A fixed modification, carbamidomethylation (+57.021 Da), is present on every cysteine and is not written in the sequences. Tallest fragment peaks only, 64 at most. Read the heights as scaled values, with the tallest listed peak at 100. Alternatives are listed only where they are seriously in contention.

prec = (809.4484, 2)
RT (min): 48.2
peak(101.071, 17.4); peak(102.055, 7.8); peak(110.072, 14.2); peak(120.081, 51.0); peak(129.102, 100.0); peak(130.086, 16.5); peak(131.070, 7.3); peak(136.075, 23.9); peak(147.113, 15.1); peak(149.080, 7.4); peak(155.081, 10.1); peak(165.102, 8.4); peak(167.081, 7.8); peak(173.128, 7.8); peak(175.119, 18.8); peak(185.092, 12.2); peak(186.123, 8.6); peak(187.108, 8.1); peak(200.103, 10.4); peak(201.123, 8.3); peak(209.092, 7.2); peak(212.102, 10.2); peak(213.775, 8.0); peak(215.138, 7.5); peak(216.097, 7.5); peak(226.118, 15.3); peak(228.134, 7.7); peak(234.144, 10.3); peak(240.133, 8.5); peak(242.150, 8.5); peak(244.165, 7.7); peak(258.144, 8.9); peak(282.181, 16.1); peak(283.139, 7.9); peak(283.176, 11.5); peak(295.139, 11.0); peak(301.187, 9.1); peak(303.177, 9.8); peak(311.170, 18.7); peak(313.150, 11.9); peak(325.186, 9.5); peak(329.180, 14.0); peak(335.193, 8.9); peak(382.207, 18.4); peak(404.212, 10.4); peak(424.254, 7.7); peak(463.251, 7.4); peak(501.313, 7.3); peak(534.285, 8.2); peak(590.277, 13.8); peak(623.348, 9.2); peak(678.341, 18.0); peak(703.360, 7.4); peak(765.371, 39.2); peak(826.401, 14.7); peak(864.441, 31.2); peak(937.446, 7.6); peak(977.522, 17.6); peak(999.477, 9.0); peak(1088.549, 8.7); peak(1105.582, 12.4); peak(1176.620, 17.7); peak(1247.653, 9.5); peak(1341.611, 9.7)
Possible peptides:
1. LSVAAAQLVSGSAQTSK [90%]
Modified residues: none
Chemical formula: C68H120N20O25
Calculated mass: 1616.8733 Da
Bonds covered: 13 of 16
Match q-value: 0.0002
Precursor neutral mass: 1616.882 Da
Fragment assignments: imm. Q (101.071); y1-18 (129.102); y1-17 (130.086); y1 (147.113); a2 (173.128); b2 (201.123); internal GSA (216.097); y2 (234.144); internal SVA-18 (240.133); internal VAA (242.150); internal SVA (258.144); b3-18 (282.181); internal SVAA (329.180); y3 (335.193); b5-18 (424.254); y4 (463.251); y5 (534.285); b7-18 (623.348); y7 (678.341); y8 (765.371); y9 (864.441); y10 (977.522); y11-17 (1088.549); y11 (1105.582); y12 (1176.620); y13 (1247.653)

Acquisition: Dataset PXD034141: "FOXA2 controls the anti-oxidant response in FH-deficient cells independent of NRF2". The sample analysed here came from Mus musculus. Experimental condition: strain: Fh1-/- clone 1 cell line; material: cells; genotype: Fh1 knockout; time: 48 hours culture; extract: RIME immunoprecipitation, on-bead tryptic digest. The sample was digested using trypsin. Acquisition details: instrument Q Exactive HF, fragmentation HCD.